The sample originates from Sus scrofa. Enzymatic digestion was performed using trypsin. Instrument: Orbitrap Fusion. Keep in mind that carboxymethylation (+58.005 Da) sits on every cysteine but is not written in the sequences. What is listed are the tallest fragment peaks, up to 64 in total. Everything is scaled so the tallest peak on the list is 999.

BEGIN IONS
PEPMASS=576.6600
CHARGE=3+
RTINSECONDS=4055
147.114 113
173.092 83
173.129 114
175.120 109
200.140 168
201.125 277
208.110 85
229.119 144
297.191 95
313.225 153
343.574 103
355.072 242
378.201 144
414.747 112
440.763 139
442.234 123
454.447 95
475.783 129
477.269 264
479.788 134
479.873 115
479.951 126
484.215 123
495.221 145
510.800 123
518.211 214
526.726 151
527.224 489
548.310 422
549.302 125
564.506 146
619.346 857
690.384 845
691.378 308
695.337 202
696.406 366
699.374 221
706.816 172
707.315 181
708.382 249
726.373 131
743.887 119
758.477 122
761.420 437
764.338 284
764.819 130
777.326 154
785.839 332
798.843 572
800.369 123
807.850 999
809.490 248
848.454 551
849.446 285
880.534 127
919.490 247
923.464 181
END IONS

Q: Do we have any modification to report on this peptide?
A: No, there is none to report.

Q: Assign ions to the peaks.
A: 147.114 y_1, 378.201 y_4, 477.269 y_5, 548.310 y_6, 619.346 y_7, 690.384 y_8, 761.420 y_9, 848.454 y_10, 919.490 y_11, 708.382 y_17^2, 200.140 b_2, 313.225 b_3, 696.406 b_8, 809.490 b_9, 880.534 b_10, 440.763 b_10^2, 699.374 y_17-H2O^2, 510.800 b_12-H2O^2

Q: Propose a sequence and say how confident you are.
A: AKIPGTGALASAAAAVSGSK 99%

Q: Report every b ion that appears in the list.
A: b2, b3, b8, b9 and b10.

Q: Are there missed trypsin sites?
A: 1: after K2.

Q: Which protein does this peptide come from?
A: Reticulon (A0A8D0SI89), residues 504 to 523 (not unique: other genes encoding it, 37).

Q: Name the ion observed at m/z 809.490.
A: mz=809.490; ion=b_9; description=the first 9 residues (AKIPGTGAL), charge 1+